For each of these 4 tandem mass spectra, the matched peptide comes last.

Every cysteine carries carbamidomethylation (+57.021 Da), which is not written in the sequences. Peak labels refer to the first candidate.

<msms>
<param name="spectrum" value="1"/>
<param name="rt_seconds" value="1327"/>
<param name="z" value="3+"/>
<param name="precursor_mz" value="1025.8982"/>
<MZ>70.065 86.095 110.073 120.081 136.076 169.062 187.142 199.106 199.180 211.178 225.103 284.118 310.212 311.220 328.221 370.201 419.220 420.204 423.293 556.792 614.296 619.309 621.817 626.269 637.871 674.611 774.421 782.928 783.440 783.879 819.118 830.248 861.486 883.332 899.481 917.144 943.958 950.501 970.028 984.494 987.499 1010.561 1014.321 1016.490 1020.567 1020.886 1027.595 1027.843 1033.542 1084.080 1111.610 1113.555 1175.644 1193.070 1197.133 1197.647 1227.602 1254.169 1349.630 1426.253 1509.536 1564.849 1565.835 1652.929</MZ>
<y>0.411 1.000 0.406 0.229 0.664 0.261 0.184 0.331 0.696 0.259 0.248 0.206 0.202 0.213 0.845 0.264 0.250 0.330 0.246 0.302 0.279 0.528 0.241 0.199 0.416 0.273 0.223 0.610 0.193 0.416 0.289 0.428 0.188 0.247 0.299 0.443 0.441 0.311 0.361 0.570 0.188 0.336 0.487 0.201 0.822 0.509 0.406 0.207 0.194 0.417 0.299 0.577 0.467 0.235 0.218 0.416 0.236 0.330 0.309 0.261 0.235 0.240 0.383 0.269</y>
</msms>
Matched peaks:
ion	m/z
y(5)	614.296
y(8)	984.494
y(9)++	556.792
y(13)	1564.849
y(13)++	782.928
y(18)++	1084.080
y(20)++	1197.133
y(21)++	1254.169
y(24)+++	950.501
b(3)	328.221
b(9)	1010.561
b(15)++	861.486
y(7)-H2O++	419.220
y(13)-NH3++	774.421
b(3)-H2O	310.212
b(4)-H2O	423.293
a(2)	199.180
PETKY internal	619.309
immonium P	70.065
immonium L/I	86.095
immonium H	110.073
immonium Y	136.076
Assignment: LITLQNPETKYPLPLIEKEQISHNTR
Probability correct: 90%
Bonds covered: 11 of 25
Species: Equus caballus

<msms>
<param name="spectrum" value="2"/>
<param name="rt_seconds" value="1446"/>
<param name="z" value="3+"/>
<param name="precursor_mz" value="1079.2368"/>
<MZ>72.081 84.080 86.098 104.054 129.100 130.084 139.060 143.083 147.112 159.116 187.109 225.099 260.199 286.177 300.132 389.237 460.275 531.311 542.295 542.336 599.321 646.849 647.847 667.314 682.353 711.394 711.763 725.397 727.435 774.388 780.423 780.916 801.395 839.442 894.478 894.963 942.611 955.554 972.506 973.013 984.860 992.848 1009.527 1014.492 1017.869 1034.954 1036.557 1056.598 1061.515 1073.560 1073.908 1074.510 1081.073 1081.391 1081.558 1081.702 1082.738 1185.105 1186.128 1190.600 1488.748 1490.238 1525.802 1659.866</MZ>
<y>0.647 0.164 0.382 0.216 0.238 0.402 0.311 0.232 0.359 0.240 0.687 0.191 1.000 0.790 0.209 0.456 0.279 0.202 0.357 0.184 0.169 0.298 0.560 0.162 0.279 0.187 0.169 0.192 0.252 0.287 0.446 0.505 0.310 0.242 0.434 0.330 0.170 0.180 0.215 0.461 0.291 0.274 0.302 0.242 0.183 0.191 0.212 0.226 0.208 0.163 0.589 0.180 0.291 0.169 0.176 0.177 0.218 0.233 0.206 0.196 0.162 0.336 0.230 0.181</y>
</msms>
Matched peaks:
ion	m/z
y(1)	147.112
y(2)	260.199
y(3)	389.237
y(4)	460.275
y(5)	531.311
y(7)	727.435
y(10)	1056.598
y(14)++	780.423
y(16)++	894.478
y(18)++	972.506
y(22)++	1185.105
b(2)	187.109
b(3)	286.177
b(12)++	646.849
b(22)++	1190.600
b(28)++	1488.748
y(1)-NH3	130.084
y(8)-NH3	839.442
b(6)-H2O	599.321
b(16)-NH3	1659.866
b(20)-H2O++	1081.558
precursor-NH3+++	1073.560
AA internal	143.083
SH internal	225.099
immonium V	72.081
immonium K-NH3	84.080
immonium L/I	86.098
immonium M	104.054
y(18)++ 13C	973.013
Assignment: SVVLMSHLGRPDGVPMPDKYSLEPVAAELK
Probability correct: 90%
Bonds covered: 14 of 29
Species: Equus caballus

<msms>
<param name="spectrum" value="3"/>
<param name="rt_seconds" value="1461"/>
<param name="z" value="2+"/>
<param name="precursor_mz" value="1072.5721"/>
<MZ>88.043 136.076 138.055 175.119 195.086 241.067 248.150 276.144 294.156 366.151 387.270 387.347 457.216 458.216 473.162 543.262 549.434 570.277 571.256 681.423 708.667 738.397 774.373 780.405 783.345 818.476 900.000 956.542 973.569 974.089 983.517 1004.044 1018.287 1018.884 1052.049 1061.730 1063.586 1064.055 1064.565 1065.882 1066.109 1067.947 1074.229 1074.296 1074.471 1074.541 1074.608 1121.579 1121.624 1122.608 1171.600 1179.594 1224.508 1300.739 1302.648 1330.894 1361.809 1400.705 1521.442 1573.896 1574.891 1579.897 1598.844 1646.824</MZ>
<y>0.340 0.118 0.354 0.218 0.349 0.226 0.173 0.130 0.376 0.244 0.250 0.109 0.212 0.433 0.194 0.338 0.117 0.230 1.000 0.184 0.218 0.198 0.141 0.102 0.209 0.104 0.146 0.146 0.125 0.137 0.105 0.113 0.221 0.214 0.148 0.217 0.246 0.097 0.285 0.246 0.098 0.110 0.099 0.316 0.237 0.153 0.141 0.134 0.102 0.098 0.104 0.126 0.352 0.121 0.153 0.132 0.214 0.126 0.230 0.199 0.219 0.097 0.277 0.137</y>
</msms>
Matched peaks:
ion	m/z
y(1)	175.119
y(3)	387.270
y(9)	973.569
y(12)	1361.809
y(12)++	681.423
y(14)	1573.896
y(18)++	1004.044
b(2)	195.086
b(3)	294.156
b(4)	457.216
b(5)	571.256
b(7)	783.345
b(10)	1171.600
y(9)-NH3	956.542
b(3)-H2O	276.144
a(5)	543.262
precursor-H2O++	1063.586
precursor-NH3++	1064.055
immonium Y	136.076
y(14) 13C	1574.891
Assignment: HGVYNPDKIFGVTTLDIVR
Probability correct: 99%
Bonds covered: 9 of 18
Species: Equus caballus

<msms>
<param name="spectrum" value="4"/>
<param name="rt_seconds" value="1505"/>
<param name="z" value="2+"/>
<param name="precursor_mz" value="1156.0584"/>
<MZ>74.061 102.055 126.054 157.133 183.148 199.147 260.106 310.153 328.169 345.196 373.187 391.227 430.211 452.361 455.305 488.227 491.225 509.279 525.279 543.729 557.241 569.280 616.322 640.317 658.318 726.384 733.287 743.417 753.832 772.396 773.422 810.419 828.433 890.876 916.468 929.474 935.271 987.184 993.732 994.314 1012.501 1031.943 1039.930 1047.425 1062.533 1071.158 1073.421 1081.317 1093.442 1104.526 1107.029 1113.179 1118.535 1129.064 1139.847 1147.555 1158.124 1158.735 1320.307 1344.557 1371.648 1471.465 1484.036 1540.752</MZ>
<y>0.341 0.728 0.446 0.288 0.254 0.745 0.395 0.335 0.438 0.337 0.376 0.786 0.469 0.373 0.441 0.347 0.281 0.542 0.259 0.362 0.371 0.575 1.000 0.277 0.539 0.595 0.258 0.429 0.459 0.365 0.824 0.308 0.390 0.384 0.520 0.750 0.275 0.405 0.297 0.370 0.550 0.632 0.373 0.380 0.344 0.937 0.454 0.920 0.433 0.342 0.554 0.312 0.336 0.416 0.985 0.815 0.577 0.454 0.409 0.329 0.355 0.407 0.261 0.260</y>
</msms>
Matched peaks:
ion	m/z
y(5)	616.322
y(7)	772.396
y(10)	1118.535
b(3)	260.106
b(4)	373.187
b(5)	430.211
b(7)	658.318
b(9)	828.433
b(10)	929.474
b(6)-H2O	525.279
b(7)-H2O	640.317
b(9)-H2O	810.419
b(11)-H2O	1012.501
a(4)	345.196
precursor-NH3++	1147.555
Assignment: GMAIGIDLGTTYSCVGVFQHGK
Probability correct: 90%
Bonds covered: 9 of 21
Species: Equus caballus

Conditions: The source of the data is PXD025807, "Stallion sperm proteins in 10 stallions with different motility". In terms of species, the sample is from Equus caballus. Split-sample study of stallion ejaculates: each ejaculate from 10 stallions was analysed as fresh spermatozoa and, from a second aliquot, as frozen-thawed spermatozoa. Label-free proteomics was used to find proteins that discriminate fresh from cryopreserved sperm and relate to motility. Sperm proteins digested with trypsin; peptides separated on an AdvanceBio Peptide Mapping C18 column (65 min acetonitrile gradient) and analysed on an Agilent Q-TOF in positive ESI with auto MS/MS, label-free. Proteolytic enzyme: trypsin. Fragmentation used: CID.